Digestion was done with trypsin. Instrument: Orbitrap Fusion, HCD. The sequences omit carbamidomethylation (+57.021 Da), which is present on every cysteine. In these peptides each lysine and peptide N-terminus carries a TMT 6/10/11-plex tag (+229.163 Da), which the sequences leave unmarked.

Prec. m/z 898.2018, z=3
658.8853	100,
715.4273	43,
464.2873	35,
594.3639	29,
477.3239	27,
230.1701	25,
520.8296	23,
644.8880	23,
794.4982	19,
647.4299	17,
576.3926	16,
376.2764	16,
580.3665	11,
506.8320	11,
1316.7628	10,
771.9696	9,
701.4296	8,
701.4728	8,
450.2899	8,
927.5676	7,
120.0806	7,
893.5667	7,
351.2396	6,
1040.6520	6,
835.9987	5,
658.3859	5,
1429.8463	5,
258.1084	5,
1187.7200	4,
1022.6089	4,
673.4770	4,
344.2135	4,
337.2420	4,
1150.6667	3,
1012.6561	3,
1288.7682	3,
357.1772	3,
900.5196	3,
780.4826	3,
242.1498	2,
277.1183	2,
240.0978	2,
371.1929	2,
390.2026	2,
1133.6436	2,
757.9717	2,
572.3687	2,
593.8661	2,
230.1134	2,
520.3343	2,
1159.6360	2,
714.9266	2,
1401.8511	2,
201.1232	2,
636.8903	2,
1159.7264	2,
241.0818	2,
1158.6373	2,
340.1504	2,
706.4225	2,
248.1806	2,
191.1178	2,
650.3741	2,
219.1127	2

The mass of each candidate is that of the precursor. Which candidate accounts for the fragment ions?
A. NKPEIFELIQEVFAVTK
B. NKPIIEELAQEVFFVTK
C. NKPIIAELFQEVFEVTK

A = NKPEIFELIQEVFAVTK. Matches among the b and y ions: 24 for A, 6 for B and 6 for C.

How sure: almost certain, 99%
Explained peaks:
ion	m/z
F immonium	120.0806
internal-FA-CO	191.1178
internal-VT	201.1232
internal-FA	219.1127
internal-QE-CO	230.1134
cleaved tag	230.1701
internal-QE-H2O	240.0978
internal-IQ	242.1498
internal-QE	258.1084
internal-FE	277.1183
b1+	344.2135
b2++	351.2396
internal-QEV	357.1772
internal-IQE	371.1929
y1+	376.2764
internal-EIF	390.2026
b4++	464.2873
y2+	477.3239
b5++	520.8296
y3+	576.3926
b6++	594.3639
y4+	647.4299
b7-NH3++	650.3741
b7++	658.8853
a2+	673.4770
b2+	701.4728
b8-H2O++	706.4225
b8++	715.4273
b9++	771.9696
y5+	794.4982
b10++	835.9987
y6+	893.5667
b11++	900.5196
b4+	927.5676
a5+	1012.6561
y7+	1022.6089
b5+	1040.6520
y8-NH3+	1133.6436
y8+	1150.6667
a6+	1159.7264
b6+	1187.7200
a7+	1288.7682
b7+	1316.7628
a8+	1401.8511
b8+	1429.8463